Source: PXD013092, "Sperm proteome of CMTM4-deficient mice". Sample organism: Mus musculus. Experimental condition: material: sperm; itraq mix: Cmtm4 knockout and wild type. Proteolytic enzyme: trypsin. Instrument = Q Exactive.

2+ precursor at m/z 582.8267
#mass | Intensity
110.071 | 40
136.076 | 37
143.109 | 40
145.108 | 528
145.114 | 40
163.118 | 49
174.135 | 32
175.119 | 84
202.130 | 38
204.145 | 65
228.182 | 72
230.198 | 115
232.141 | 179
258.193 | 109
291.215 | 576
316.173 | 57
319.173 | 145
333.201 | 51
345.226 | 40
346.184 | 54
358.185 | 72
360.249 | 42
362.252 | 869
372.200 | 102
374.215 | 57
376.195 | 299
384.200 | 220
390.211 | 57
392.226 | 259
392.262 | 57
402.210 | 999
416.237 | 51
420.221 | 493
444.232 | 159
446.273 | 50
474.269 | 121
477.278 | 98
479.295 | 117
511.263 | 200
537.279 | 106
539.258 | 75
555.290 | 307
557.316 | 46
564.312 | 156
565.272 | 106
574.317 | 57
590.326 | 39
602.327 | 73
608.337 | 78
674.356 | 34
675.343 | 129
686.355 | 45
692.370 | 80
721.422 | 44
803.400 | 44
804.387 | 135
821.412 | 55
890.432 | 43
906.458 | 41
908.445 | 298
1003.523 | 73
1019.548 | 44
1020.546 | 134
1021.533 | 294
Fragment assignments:
m/z 145.11: cleaved tag
m/z 174.14: a1
m/z 202.13: b1
m/z 291.22: y1
m/z 316.17: b2
m/z 392.26: y2
m/z 416.24: a3
m/z 444.23: b3
m/z 479.30: y3
m/z 557.32: b4
m/z 574.32: precursor-NH3++
m/z 590.33: y4-H2O
m/z 608.34: y4
m/z 686.36: b5
m/z 721.42: y5
Top candidate: (itraq4)-GNQLESTK(itraq4)
Assignment confidence: very strong, 99%
Monoisotopic mass: 1163.6390 Da; Precursor mass error: -0.1 ppm; Bond coverage: 7 of 7; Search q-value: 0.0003; Organism: Mus musculus; Measured neutral mass: 1163.639 Da